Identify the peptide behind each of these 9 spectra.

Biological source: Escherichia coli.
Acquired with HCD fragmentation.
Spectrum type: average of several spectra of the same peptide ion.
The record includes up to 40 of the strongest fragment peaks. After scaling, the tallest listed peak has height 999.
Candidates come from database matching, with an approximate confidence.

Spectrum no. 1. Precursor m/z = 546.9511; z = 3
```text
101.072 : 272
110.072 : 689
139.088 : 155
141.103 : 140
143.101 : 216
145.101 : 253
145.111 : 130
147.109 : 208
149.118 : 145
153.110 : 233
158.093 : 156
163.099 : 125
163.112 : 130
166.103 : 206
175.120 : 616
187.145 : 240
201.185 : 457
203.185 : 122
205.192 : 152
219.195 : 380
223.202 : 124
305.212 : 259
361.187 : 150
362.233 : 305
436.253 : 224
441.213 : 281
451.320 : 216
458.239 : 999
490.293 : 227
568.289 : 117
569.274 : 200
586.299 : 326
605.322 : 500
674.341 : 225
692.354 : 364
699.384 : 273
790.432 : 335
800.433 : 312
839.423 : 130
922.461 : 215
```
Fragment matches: 175.120 -> y(1)+, 361.187 -> y(3)+, 458.239 -> y(4)+, 586.299 -> y(5)+, 699.384 -> y(6)+, 800.433 -> y(7)+, 362.233 -> b(1)+, 490.293 -> b(2)+, 605.322 -> b(3)+, 692.354 -> b(4)+, 839.423 -> b(5)+, 158.093 -> y(1)-NH3+, 441.213 -> y(4)-NH3+, 568.289 -> y(5)-H2O+, 569.274 -> y(5)-NH3+, 674.341 -> b(4)-H2O+, 922.461 -> b(6)-H2O+, 101.072 -> imm(Q), 305.212 -> intact tag
Hits:
1. [iTRAQ8plex]-GQDSFTIQPGER | 99%
Calculated monoisotopic mass: 1637.8316 Da

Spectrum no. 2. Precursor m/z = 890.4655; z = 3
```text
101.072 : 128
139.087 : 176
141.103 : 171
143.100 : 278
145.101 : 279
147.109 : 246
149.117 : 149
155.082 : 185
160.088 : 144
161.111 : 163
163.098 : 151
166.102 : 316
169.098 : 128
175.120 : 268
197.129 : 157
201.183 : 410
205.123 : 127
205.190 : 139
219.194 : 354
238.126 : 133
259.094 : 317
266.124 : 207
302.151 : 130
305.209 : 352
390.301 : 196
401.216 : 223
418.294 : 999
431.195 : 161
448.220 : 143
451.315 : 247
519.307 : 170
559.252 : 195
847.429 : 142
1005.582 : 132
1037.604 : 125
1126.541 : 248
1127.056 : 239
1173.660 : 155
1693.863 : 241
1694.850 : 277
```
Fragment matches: 175.120 -> y(1)+, 401.216 -> y(3)+, 1037.604 -> y(6)+, 519.307 -> y(6)++, 1693.863 -> y(11)+, 847.429 -> y(11)++, 1126.541 -> y(16)++, 418.294 -> b(1)+, 390.301 -> a(1)+, 302.151 -> internal PGF, 431.195 -> internal PGFE, 559.252 -> internal PGFEQ, 101.072 -> imm(Q), 305.209 -> intact tag, 1127.056 -> y(16)++ 13C, 1694.850 -> y(11)+ 13C
Hits:
1. [iTRAQ8plex]-IPGFEQPWEEDFGK[iTRAQ8plex]PER | 90%
Calculated monoisotopic mass: 2668.3747 Da

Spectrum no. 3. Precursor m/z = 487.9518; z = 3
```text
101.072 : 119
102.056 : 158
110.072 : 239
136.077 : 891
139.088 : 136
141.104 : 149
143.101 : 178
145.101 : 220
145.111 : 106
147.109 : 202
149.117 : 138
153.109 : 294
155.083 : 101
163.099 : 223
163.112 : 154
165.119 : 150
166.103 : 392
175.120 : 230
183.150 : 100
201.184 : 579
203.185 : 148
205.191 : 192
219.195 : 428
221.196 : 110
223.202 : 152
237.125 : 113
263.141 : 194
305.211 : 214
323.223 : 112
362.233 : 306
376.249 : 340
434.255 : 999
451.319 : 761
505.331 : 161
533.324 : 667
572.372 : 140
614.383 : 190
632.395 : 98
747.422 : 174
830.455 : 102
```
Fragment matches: 451.319 -> y(1)+, 614.383 -> y(2)+, 830.455 -> y(4)+, 434.255 -> b(1)+, 533.324 -> b(2)+, 632.395 -> b(3)+, 747.422 -> b(4)+, 505.331 -> a(2)+, 102.056 -> imm(E), 136.077 -> imm(Y), 305.211 -> intact tag
Hits:
1. [iTRAQ8plex]-EVVDTYK[iTRAQ8plex] | 99%
Calculated monoisotopic mass: 1460.8336 Da

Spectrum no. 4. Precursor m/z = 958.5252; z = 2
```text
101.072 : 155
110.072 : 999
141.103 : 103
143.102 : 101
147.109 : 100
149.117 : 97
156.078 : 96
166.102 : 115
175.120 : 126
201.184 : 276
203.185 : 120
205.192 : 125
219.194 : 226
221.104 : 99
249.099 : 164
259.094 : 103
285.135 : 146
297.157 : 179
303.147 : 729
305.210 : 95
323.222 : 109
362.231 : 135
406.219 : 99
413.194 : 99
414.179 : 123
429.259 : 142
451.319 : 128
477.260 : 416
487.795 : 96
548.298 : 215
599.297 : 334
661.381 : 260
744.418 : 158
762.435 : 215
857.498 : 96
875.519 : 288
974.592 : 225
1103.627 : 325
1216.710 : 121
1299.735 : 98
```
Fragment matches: 303.147 -> y(2)+, 599.297 -> y(5)+, 362.231 -> b(1)+, 477.260 -> b(2)+, 548.298 -> b(3)+, 661.381 -> b(4)+, 762.435 -> b(5)+, 875.519 -> b(6)+, 974.592 -> b(7)+, 1103.627 -> b(8)+, 1216.710 -> b(9)+, 285.135 -> y(2)-H2O+, 413.194 -> y(3)-H2O+, 414.179 -> y(3)-NH3+, 744.418 -> b(5)-H2O+, 857.498 -> b(6)-H2O+, 1299.735 -> b(10)-H2O+, 297.157 -> internal PAQ, 101.072 -> imm(Q), 110.072 -> imm(H), 305.210 -> intact tag
Hits:
1. [iTRAQ8plex]-GDALTLVELTPAQHF | 99%
Calculated monoisotopic mass: 1915.0358 Da

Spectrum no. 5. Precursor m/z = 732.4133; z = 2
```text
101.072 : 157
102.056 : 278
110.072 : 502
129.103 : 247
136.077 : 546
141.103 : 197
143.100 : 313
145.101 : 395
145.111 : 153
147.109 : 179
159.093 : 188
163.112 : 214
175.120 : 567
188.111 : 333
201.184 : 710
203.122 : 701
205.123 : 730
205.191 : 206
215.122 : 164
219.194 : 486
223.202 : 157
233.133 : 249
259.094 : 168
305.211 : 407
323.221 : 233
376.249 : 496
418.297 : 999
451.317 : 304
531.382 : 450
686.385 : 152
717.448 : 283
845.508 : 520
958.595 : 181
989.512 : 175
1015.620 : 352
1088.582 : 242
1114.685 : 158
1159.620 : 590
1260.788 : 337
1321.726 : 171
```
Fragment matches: 175.120 -> y(1)+, 989.512 -> y(8)+, 1088.582 -> y(9)+, 376.249 -> b(1)+, 101.072 -> imm(Q), 102.056 -> imm(E), 305.211 -> intact tag
Hits:
1. [iTRAQ8plex]-AVEMLIQAER | 90%
Calculated monoisotopic mass: 1462.8121 Da

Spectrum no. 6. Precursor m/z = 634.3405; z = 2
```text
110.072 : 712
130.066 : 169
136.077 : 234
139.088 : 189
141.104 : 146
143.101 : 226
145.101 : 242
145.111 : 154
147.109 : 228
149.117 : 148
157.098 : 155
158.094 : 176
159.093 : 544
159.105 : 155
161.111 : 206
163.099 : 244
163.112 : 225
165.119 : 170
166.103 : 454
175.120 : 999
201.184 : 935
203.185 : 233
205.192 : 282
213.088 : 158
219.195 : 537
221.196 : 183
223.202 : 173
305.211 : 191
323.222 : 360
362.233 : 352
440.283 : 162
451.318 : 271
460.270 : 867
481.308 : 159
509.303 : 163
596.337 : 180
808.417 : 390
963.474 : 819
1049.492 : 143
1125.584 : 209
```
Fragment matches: 175.120 -> y(1)+, 460.270 -> y(3)+, 362.233 -> b(1)+, 509.303 -> b(2)+, 596.337 -> b(3)+, 808.417 -> b(5)+, 158.094 -> y(1)-NH3+, 481.308 -> a(2)+, 159.093 -> imm(W), 305.211 -> intact tag
Hits:
1. [iTRAQ8plex]-GFSPDWVR | 99%
Calculated monoisotopic mass: 1266.6664 Da

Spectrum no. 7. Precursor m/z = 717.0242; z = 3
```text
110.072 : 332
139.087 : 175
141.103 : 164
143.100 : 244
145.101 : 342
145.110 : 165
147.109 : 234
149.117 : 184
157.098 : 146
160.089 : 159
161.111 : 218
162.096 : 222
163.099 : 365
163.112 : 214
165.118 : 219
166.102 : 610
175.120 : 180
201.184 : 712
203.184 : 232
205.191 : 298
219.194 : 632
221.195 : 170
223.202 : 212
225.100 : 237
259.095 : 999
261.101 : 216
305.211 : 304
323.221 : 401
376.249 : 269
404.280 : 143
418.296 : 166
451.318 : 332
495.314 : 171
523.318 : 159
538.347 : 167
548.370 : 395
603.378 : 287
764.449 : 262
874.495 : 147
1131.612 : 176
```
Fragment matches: 451.318 -> y(1)+, 538.347 -> y(2)+, 764.449 -> y(4)+, 376.249 -> b(1)+, 523.318 -> b(2)+, 305.211 -> intact tag
Hits:
1. [iTRAQ8plex]-AFLGDGEM[Oxidation]DEPESK[iTRAQ8plex] | 90%
Calculated monoisotopic mass: 2148.0506 Da

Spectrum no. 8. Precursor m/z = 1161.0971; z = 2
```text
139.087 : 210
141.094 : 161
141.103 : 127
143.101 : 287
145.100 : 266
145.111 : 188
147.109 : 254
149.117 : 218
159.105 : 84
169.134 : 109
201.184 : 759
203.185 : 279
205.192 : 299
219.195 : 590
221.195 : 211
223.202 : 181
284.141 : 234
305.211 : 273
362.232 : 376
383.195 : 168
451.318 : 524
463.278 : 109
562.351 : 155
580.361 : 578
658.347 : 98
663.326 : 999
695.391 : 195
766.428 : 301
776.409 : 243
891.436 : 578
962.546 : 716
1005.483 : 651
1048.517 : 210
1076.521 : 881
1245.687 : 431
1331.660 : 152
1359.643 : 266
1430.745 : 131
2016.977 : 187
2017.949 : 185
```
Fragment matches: 451.318 -> y(1)+, 580.361 -> y(2)+, 695.391 -> y(3)+, 766.428 -> y(4)+, 962.546 -> y(6)+, 1245.687 -> y(8)+, 1430.745 -> y(10)+, 362.232 -> b(1)+, 663.326 -> b(4)+, 776.409 -> b(5)+, 891.436 -> b(6)+, 1005.483 -> b(7)+, 1076.521 -> b(8)+, 1359.643 -> b(10)+, 562.351 -> y(2)-H2O+, 463.278 -> a(2)+, 1048.517 -> a(8)+, 1331.660 -> a(10)+, 284.141 -> internal PW, 383.195 -> internal PVAD, 305.211 -> intact tag
Hits:
1. [iTRAQ8plex]-GEGDIDNAPWPVADEK[iTRAQ8plex] | 99%
Calculated monoisotopic mass: 2320.1797 Da

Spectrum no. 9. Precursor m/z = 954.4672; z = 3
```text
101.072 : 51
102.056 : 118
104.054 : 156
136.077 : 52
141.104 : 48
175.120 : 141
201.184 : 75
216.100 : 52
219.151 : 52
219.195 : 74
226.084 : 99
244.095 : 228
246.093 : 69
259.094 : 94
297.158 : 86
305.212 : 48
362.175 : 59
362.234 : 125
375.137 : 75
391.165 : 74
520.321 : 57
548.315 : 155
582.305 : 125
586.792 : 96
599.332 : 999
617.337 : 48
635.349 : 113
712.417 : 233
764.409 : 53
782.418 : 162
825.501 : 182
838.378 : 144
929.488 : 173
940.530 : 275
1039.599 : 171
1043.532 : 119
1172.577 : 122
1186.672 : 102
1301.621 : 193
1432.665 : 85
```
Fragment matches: 175.120 -> y(1)+, 599.332 -> y(5)+, 712.417 -> y(6)+, 825.501 -> y(7)+, 940.530 -> y(8)+, 1039.599 -> y(9)+, 1186.672 -> y(10)+, 362.234 -> b(1)+, 548.315 -> b(2)+, 635.349 -> b(3)+, 782.418 -> b(4)+, 929.488 -> b(5)+, 1043.532 -> b(6)+, 1172.577 -> b(7)+, 1301.621 -> b(8)+, 1432.665 -> b(9)+, 582.305 -> y(5)-NH3+, 617.337 -> b(3)-H2O+, 764.409 -> b(4)-H2O+, 520.321 -> a(2)+, 216.100 -> internal NE-CO, 226.084 -> internal NE-H2O, 244.095 -> internal NE, 246.093 -> internal MN, 259.094 -> internal EE, 297.158 -> internal PAQ, 362.175 -> internal FVD, 375.137 -> internal EMN, 391.165 -> internal FNE, 101.072 -> imm(Q), 102.056 -> imm(E), 104.054 -> imm(M), 305.212 -> intact tag
Hits:
1. [iTRAQ8plex]-GWSFFNEEMNEFVDLLPAQQR | 99%
Calculated monoisotopic mass: 2860.3797 Da